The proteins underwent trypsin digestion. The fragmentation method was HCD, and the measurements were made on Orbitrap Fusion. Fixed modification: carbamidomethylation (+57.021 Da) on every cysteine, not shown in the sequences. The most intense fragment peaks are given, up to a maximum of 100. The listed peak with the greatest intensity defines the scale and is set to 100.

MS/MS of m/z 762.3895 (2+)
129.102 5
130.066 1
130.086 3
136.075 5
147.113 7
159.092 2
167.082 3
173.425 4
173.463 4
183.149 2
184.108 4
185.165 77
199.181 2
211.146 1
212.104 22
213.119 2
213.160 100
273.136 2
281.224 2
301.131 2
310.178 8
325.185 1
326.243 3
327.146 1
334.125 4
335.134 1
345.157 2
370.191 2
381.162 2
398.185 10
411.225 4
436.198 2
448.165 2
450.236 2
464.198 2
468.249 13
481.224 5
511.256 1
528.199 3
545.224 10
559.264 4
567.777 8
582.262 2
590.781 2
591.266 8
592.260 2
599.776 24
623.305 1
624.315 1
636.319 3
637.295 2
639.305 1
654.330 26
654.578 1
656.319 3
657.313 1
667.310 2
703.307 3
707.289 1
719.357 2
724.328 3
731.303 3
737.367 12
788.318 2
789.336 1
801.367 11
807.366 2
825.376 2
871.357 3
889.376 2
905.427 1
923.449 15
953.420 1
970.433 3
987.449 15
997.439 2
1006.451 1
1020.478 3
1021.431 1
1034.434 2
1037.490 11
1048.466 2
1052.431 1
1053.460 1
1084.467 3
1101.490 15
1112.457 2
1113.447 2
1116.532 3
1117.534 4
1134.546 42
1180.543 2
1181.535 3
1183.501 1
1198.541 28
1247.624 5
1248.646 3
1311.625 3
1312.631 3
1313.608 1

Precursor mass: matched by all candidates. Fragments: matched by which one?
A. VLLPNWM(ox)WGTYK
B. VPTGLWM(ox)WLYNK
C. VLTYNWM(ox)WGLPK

Option A, VLLPNWM(ox)WGTYK. How many b and y ions match? 14 for A, 1 for B and 4 for C.

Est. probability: 0.99
Peak labels: 147.113 [y1] | 310.178 [y2] | 411.225 [y3] | 468.249 [y4] | 654.330 [y5] | 801.367 [y6] | 987.449 [y7] | 1101.490 [y8] | 1198.541 [y9] | 599.776 [y9 2+] | 1311.625 [y10] | 656.319 [y10 2+] | 213.160 [b2] | 326.243 [b3] | 129.102 [y1-H2O] | 130.086 [y1-NH3] | 450.236 [y4-H2O] | 636.319 [y5-H2O] | 637.295 [y5-NH3] | 737.367 [y6-CH4SO] | 923.449 [y7-CH4SO] | 1037.490 [y8-CH4SO] | 1084.467 [y8-NH3] | 1134.546 [y9-CH4SO] | 1180.543 [y9-H2O] | 567.777 [y9-CH4SO 2+] | 591.266 [y9-NH3 2+] | 1247.624 [y10-CH4SO] | 624.315 [y10-CH4SO 2+] | 185.165 [a2] | 183.149 [internal LP-CO] | 184.108 [internal PN-CO] | 211.146 [internal LP] | 212.104 [internal PN] | 273.136 [internal NW-CO] | 301.131 [internal NW] | 327.146 [internal WGT-H2O] | 334.125 [internal WM(ox)] | 345.157 [internal WGT] | 398.185 [internal PNW] | 448.165 [internal NWM(ox)] | 545.224 [internal PNWM(ox)] | 731.303 [internal PNWM(ox)W] | 788.318 [internal PNWM(ox)WG] | 136.075 [imm. Y] | 159.092 [imm. W] | 1312.631 [y10 13C]